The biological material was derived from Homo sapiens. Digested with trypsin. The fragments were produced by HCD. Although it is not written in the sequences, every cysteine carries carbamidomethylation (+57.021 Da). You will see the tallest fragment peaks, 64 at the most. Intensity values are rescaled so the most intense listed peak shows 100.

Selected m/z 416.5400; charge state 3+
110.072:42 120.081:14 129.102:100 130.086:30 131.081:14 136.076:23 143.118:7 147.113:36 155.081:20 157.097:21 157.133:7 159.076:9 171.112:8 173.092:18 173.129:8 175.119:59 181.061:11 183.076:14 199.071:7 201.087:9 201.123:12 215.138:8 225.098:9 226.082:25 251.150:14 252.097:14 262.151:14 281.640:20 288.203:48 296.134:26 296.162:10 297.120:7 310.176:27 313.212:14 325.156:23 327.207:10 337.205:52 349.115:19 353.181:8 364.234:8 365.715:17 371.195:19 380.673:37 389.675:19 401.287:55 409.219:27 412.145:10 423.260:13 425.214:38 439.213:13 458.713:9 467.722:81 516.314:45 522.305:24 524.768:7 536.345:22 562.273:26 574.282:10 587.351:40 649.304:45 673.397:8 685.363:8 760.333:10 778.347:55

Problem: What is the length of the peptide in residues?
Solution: 11 residues in total.

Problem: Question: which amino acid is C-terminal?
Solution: That is arginine (R).

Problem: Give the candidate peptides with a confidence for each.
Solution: EALGVESHYSR
Confidence: secure, 99%

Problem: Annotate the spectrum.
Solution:
mz,ion
175.12,y_1
262.15,y_2
425.21,y_3
562.27,y_4
281.64,y_4++
649.30,y_5
325.16,y_5++
778.35,y_6
389.68,y_6++
439.21,y_7++
467.72,y_8++
201.09,b_2
371.20,b_4
760.33,y_6-H2O
380.67,y_6-H2O++
458.71,y_8-H2O++
183.08,b_2-H2O
296.16,b_3-H2O
353.18,b_4-H2O
173.09,a_2
129.10,int(GV-CO)
143.12,int(LG-CO)
157.10,int(GV)
171.11,int(LG)
225.10,int(SH)
110.07,immonium H
136.08,immonium Y